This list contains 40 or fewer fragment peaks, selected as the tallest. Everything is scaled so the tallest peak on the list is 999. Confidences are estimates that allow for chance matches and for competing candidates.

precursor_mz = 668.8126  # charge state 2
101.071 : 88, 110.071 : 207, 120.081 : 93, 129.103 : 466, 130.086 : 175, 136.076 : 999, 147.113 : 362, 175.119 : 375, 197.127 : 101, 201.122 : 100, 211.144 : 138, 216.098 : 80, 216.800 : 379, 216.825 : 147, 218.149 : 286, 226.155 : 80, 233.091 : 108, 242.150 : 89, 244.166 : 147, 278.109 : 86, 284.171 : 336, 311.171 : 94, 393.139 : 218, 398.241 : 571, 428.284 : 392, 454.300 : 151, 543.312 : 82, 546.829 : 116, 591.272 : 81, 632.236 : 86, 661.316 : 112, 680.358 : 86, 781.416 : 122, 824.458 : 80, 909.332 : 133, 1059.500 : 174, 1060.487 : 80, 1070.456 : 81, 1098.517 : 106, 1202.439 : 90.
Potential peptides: {"YNDYTHDPLAK": "near certain"}
Modifications: none
Theoretical neutral mass: 1335.6095 Da
Share of listed intensity explained: 51%
Bond coverage: 7 of 10
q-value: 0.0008
Stretches of unproven order: Y1-N2, T5-H6, P8-L9
Fragment annotation: 110.071 -> imm(H); 129.103 -> y1-18; 130.086 -> y1-17; 136.076 -> imm(Y); 147.113 -> y1; 201.122 -> y2-17; 211.144 -> int PL; 218.149 -> y2; 278.109 -> b2; 393.139 -> b3; 428.284 -> y4; 543.312 -> y5; 781.416 -> y7; 909.332 -> b7; 1059.500 -> y9

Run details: The peptides result from digestion with trypsin. Instrument and fragmentation method: Q Exactive HF-X, HCD.